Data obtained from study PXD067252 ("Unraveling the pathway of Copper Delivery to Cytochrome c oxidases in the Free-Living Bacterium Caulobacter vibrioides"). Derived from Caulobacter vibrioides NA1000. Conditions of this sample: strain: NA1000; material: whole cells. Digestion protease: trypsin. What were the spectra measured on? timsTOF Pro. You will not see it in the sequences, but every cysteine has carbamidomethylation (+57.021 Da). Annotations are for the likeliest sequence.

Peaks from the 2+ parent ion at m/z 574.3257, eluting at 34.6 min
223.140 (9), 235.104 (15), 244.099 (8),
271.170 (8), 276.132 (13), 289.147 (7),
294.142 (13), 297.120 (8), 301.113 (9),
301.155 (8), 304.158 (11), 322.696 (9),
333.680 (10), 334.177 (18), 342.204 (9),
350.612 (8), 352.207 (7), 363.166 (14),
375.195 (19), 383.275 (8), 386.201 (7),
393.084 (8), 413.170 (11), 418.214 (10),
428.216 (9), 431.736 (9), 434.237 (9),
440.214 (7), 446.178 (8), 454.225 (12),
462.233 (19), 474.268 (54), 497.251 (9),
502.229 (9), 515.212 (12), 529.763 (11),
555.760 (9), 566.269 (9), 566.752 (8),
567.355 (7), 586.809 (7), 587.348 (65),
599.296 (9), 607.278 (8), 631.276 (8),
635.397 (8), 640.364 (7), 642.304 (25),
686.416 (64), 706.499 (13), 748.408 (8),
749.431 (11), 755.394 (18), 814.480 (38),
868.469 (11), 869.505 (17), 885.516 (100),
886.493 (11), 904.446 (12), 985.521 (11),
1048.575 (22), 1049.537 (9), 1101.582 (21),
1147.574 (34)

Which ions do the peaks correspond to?
  304.158 y2 +ER
  474.268 y4 +GL
  587.348 y5 +L
  686.416 y6 +V
  814.480 y7 +Q
  885.516 y8 +A
  1048.575 y9 +Y
  334.177 b3 +VYA
  462.233 b4 +Q
  434.237 a4
  363.166 internal YAQ

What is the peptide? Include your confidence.
VYAQVLGLER (confident)